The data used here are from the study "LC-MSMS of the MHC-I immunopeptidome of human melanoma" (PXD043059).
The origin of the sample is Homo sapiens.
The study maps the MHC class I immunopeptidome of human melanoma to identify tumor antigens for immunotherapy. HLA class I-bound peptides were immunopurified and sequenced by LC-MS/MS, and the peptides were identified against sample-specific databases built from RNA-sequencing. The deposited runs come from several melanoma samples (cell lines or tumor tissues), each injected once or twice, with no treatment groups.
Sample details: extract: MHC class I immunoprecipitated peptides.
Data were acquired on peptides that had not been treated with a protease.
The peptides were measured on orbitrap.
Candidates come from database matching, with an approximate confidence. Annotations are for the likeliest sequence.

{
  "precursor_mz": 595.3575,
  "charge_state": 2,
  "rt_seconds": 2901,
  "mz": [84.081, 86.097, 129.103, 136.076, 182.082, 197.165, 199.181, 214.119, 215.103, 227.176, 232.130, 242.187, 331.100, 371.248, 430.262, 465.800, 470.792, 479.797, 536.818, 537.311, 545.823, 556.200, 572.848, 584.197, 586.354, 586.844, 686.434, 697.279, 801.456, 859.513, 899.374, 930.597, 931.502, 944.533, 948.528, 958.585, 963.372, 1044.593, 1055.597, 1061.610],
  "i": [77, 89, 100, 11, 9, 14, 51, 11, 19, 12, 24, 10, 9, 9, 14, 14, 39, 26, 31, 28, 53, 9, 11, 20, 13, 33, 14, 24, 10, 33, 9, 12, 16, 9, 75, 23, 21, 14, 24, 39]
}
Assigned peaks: y2 +NV 232.130, y6 686.434, y7 +D 801.456, y8 +F 948.528, y9 +L 1061.610, b2 +KL 242.187, b7 859.513, b7++ 430.262, b8 +V 958.585, b8++ 479.797, b9++ +N 536.818, y2-H2O 214.119, y2-NH3 215.103, y8-NH3 931.502, y9-NH3 1044.593, b3-H2O 371.248, b8-H2O++ 470.792, b9-NH3 1055.597, a8 930.597, prec-H2O++ 586.354, prec-NH3++ 586.844, imm. K-NH3 84.081, imm. L/I 86.097
Leading candidate: KLFDRAKVNV
Probability correct: 0.99
Precursor error: +2.1 ppm
Matched intensity: 62%
Backbone bonds with an ion: 7 of 9
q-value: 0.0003
Protein match: Ras GTPase-activating-like protein IQGAP1 (IQGAP1, P46940)
Location: 1634-1643
Species: Homo sapiens
Observed mass: 1188.700 Da
Stretches of unproven order: R5-K7